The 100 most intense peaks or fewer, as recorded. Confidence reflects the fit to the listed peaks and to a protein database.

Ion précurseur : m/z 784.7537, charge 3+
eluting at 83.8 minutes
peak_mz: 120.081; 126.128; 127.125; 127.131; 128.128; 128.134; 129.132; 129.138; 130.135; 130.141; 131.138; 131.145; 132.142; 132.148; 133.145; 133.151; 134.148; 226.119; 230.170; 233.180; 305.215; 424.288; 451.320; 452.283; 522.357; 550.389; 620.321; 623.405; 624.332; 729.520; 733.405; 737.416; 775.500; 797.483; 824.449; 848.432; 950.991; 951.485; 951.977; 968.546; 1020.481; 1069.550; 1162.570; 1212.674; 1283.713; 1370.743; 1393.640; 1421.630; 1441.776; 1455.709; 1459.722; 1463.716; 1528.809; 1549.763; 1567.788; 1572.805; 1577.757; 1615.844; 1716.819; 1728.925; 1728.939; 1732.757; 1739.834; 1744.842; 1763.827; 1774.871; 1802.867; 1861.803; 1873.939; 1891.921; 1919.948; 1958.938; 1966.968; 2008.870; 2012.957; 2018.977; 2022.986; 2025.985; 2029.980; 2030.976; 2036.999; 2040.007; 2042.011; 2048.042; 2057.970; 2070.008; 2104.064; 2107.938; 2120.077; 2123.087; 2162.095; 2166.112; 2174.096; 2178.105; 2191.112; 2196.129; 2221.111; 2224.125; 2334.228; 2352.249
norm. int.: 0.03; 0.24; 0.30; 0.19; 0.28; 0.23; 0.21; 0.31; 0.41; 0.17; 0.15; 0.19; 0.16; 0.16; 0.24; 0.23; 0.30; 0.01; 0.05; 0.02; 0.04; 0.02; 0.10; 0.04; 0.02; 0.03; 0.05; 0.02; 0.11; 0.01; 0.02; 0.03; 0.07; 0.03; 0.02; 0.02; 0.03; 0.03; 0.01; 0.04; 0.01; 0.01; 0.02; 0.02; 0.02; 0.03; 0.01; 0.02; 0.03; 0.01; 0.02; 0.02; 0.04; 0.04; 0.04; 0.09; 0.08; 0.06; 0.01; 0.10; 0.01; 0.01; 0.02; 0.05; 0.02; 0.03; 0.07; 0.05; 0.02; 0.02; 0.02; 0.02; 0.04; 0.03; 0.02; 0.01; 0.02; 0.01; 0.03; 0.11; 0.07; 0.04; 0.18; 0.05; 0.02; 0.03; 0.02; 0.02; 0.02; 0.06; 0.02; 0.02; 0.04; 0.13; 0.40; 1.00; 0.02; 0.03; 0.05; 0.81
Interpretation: unassigned
Neutral mass: 2351.239 Da

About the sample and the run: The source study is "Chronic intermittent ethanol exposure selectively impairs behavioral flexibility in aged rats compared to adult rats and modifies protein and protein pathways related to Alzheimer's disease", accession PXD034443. Source organism: Rattus norvegicus. Experimental condition: material: hippocampus; time: young adult (8 weeks old at start); tmt mix: ethanol gavage and water gavage rats; fraction: 13. The peptides result from digestion with trypsin. The data come from Q Exactive HF.